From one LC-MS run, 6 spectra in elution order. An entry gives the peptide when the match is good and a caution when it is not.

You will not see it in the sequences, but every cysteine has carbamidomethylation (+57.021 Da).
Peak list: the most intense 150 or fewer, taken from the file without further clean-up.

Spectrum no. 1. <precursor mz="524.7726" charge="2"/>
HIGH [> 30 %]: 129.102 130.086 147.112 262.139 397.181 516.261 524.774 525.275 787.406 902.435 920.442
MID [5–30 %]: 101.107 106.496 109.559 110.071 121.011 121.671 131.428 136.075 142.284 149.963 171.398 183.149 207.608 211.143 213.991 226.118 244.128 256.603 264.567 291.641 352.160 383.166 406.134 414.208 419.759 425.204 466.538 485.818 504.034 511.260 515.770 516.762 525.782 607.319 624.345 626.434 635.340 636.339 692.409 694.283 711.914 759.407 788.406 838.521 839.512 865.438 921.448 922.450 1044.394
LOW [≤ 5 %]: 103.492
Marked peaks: no ion series assigned
Peptide: unknown
Precursor neutral mass: 1047.531 Da

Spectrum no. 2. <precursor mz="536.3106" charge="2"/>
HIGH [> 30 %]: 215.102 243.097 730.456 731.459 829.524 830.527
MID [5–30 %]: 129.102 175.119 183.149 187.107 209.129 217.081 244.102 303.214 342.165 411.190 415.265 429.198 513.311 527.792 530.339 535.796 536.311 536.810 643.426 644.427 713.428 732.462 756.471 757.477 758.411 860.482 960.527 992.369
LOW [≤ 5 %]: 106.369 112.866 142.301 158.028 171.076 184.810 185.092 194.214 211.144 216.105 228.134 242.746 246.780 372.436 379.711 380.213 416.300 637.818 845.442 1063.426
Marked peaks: 175.119 y1+, 187.107 VS internal, 215.102 a2+, 216.105 a2+ 13C, 228.134 LN internal, 243.097 b2+, 244.102 b2+ 13C, 303.214 y2+, 342.165 b3+, 411.190 b4-H2O+, 415.265 y7++, 416.300 y3+, 429.198 b4+, 513.311 y4-NH3+, 530.339 y4+, 536.311 precursor++, 536.810 precursor++ 13C, 643.426 y5+, 644.427 y5+ 13C, 713.428 y6-NH3+, 730.456 y6+, 731.459 y6+ 13C, 732.462 y6+ 13C2, 829.524 y7+, 830.527 y7+ 13C
Peptide: (+26.02)-SEVSLNIKR
Chance of being right: 80%
Precursor neutral mass: 1070.607 Da

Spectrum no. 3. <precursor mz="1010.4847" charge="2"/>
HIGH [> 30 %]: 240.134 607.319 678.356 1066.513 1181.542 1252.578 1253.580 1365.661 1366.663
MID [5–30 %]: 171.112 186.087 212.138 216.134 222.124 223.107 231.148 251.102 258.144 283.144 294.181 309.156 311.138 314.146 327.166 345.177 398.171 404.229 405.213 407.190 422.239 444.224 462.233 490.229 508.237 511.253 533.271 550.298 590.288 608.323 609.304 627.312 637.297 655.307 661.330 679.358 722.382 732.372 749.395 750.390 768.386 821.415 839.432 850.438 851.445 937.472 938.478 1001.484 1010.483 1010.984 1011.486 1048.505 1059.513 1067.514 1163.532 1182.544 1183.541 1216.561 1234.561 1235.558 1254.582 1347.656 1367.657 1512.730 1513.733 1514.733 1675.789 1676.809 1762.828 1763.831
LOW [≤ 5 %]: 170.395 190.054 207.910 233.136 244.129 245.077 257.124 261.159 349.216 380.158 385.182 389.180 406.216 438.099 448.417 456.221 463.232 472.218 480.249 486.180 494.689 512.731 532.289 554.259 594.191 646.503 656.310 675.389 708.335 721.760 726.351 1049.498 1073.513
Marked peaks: 186.087 GQ internal, 223.107 SY-CO internal, 240.134 b2-H2O+, 244.129 TAA internal, 245.077 DE internal, 251.102 SY internal, 257.124 QQ internal, 258.144 b2+, 261.159 FI internal, 283.144 YF-CO internal, 294.181 y2+, 311.138 YF internal, 314.146 GQQ internal, 327.166 b3-H2O+, 345.177 b3+, 380.158 SYF-H2O internal, 385.182 AGQQ internal, 398.171 SYF internal, 404.229 y3-H2O+, 405.213 y3-NH3+, 406.216 y3-NH3+ 13C, 422.239 y3+, 490.229 b4-H2O+, 508.237 b4+, 511.253 SYFI internal, 532.289 y4-H2O+, 533.271 y4-NH3+, 550.298 y4+, 590.288 y5-NH3+, 607.319 y5+, 608.323 y5+ 13C, 627.312 a5+, 637.297 b5-H2O+, 655.307 b5+, 656.310 b5+ 13C, 661.330 y6-NH3+, 678.356 y6+, 679.358 y6+ 13C, 732.372 y7-NH3+, 749.395 y7+, 768.386 b6+, 821.415 b7-H2O+, 839.432 b7+, 850.438 y8+, 851.445 y8+ 13C, 937.472 y9+, 938.478 y9+ 13C, 1001.484 precursor-H2O++, 1010.483 precursor++, 1010.984 precursor++ 13C, 1011.486 precursor++ 13C2, 1048.505 y10-H2O+, 1066.513 y10+, 1067.514 y10+ 13C, 1163.532 y11-H2O+, 1181.542 y11+, 1182.544 y11+ 13C, 1183.541 y11+ 13C2, 1234.561 y12-H2O+, 1235.558 y12-NH3+, 1252.578 y12+, 1253.580 y12+ 13C, 1254.582 y12+ 13C2, 1347.656 y13-H2O+, 1365.661 y13+, 1366.663 y13+ 13C, 1367.657 y13+ 13C2, 1512.730 y14+, 1513.733 y14+ 13C, 1514.733 y14+ 13C2, 1675.789 y15+, 1762.828 y16+, 1763.831 y16+ 13C
Peptide: SK(+42.01)SYFIADESTAAGQQFK
Chance of being right: 80%
Lower-ranked matches: (+42.01)-SKSYFIADESTAAGQQFK, probability 10%
Localization is not certain.
Protein match: Hypothetical lipoprotein (Fjoh_5006, A5F9W8)
Position in protein: 90-107
Precursor neutral mass: 2018.955 Da

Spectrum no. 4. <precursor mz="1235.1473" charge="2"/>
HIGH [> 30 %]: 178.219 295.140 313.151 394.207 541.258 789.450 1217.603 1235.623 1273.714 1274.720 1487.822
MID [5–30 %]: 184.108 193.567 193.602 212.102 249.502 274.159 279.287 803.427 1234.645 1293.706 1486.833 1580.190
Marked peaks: 184.108 a2+, 212.102 b2+, 295.140 b3-H2O+, 313.151 b3+, 394.207 b4-H2O+, 541.258 b5+, 803.427 y7+, 1273.714 y11+, 1274.720 y11+ 13C, 1486.833 y13+
Peptide: (+26.02)-NATVETGANVNVPLFINEGDKIK
Chance of being right: 40%
Precursor neutral mass: 2468.280 Da

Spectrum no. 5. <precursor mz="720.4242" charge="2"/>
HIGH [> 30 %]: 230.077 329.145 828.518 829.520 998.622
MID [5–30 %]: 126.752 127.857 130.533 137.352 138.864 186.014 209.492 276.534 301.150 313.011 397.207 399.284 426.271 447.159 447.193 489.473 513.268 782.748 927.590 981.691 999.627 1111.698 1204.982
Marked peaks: 230.077 b2+, 301.150 a3+, 329.145 b3+, 513.268 b5+, 828.518 y8+, 829.520 y8+ 13C, 927.590 y9+, 998.622 y10+, 999.627 y10+ 13C, 1111.698 y11+
Peptide: NN(+0.98)VLAVPISSVVVK
Chance of being right: 50%
Lower-ranked matches: N(+0.98)NVLAVPISSVVVK, probability 40%
Localization is not certain.
Protein match: Efflux transporter, RND family, MFP subunit (Fjoh_1672, A5FJB3)
Position in protein: 323-336
Precursor neutral mass: 1438.834 Da

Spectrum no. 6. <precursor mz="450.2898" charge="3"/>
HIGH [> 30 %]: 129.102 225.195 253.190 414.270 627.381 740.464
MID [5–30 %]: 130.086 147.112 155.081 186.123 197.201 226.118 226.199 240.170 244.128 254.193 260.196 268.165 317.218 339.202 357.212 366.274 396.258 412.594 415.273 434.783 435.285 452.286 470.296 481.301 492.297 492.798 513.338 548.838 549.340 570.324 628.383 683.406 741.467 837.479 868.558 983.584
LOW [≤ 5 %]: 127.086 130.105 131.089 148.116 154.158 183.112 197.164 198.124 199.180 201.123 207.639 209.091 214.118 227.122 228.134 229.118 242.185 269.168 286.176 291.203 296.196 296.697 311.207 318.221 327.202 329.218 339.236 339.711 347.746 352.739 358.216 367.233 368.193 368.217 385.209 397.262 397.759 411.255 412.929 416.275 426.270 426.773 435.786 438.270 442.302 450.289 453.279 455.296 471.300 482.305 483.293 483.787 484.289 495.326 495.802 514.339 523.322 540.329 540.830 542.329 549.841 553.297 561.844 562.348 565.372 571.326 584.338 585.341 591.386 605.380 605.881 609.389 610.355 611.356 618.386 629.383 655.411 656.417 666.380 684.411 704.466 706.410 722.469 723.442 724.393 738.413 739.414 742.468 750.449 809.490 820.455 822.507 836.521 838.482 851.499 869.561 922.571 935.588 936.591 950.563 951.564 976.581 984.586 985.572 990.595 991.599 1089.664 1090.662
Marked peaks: 127.086 PG-CO internal, 129.102 y1-H2O+, 130.086 y1-NH3+, 130.105 y1-H2O+ 13C, 131.089 y1-NH3+ 13C, 147.112 y1+, 148.116 y1+ 13C, 155.081 PG internal, 186.123 NV-CO internal, 201.123 LD-CO internal, 207.639 y4++, 214.118 NV internal, 225.195 a2+, 226.199 a2+ 13C, 228.134 IN internal, 229.118 LD internal, 242.185 y2-H2O+, 244.128 DK internal, 253.190 b2+, 254.193 b2+ 13C, 260.196 y2+, 268.165 PGI internal, 269.168 PGI internal 13C, 296.196 b5-H2O++, 296.697 b5-H2O++ 13C, 317.218 y3+, 318.221 y3+ 13C, 327.202 INV internal, 352.739 b6-H2O++, 357.212 LDK internal, 358.216 LDK internal 13C, 366.274 b3+, 367.233 VPGI internal, 368.193 NVPG internal, 396.258 y4-H2O+, 397.262 y4-H2O+ 13C, 414.270 y4+, 415.273 y4+ 13C, 416.275 y4+ 13C2, 426.270 y8-NH3++, 426.773 y8-NH3++ 13C, 434.783 y8++, 435.285 y8++ 13C, 435.786 y8++ 13C2, 450.289 precursor+++, 455.296 KINV internal, 470.296 LLDK internal, 471.300 LLDK internal 13C, 481.301 b4+, 482.305 b4+ 13C, 483.293 y9-H2O++, 483.787 y9-NH3++, 484.289 y9-NH3++ 13C, 492.297 y9++, 492.798 y9++ 13C, 513.338 y5+, 514.339 y5+ 13C, 540.329 y10-NH3++, 540.830 y10-NH3++ 13C, 548.838 y10++, 549.340 y10++ 13C, 549.841 y10++ 13C2, 591.386 b5-H2O+, 605.380 y11++, 605.881 y11++ 13C, 609.389 b5+, 610.355 y6-NH3+, 611.356 y6-NH3+ 13C, 627.381 y6+, 628.383 y6+ 13C, 629.383 y6+ 13C2, 704.466 b6-H2O+, 723.442 y7-NH3+, 740.464 y7+, 741.467 y7+ 13C, 742.468 y7+ 13C2, 836.521 b7+, 868.558 y8+, 869.561 y8+ 13C, 935.588 b8+, 936.591 b8+ 13C, 983.584 y9+, 984.586 y9+ 13C, 1089.664 b10+, 1090.662 b10+ 13C
Peptide: (+26.02)-ILLDKINVPGIK
Chance of being right: 90%
Calculated monoisotopic mass: 1347.8490 Da
Error: -1.0 ppm
Explained intensity: 82%
Protein match: NADH-quinone oxidoreductase subunit F (nuoF, A5FKK2)
Position in protein: 5-16
Precursor neutral mass: 1347.848 Da

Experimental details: In terms of species, the sample is from Flavobacterium johnsoniae UW101. Conditions of this sample: strain: UW101; extract: SDS-PAGE gel bands, trypsin digest. The digest was prepared with trypsin. The measurements were made on Orbitrap Fusion Lumos.